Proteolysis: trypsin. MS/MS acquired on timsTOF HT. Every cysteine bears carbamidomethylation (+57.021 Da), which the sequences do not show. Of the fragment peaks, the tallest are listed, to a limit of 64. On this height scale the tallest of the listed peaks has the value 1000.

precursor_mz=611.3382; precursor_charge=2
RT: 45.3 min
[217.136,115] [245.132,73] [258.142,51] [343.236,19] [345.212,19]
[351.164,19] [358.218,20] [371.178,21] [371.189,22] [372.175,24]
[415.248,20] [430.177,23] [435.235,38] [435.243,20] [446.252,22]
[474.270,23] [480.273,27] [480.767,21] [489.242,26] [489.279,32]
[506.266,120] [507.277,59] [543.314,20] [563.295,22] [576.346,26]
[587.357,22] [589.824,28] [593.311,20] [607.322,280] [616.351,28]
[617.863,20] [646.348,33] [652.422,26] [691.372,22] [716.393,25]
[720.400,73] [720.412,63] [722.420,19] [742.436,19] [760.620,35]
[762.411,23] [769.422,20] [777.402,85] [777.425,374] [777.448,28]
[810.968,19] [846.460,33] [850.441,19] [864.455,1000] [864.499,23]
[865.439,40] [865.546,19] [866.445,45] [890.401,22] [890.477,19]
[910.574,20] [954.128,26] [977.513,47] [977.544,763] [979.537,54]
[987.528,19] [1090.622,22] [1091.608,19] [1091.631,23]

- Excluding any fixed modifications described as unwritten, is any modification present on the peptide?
  No modification to report.

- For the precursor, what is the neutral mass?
  1220.662 Da [(m/z − 1.00728) × 2].

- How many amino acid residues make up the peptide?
  A total of 11 residues.

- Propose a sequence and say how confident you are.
  MIISGLTAYPR [firm, 99%]

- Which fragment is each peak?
    217.136 a2
  245.132 b2
  258.142 int ISG
  358.218 b3
  435.235 y3
  480.273 y9-18(2+)
  480.767 y9-17(2+)
  489.242 y4-17
  489.279 y9(2+)
  506.266 y4
  607.322 y5
  716.393 b7
  720.400 y6
  769.422 b8-18
  777.425 y7
  846.460 y8-18
  864.455 y8
  977.544 y9
  1090.622 y10
  1091.631 y10 isotope

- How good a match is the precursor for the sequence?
  Theoretical m/z 611.3366; mass error +2.5 ppm.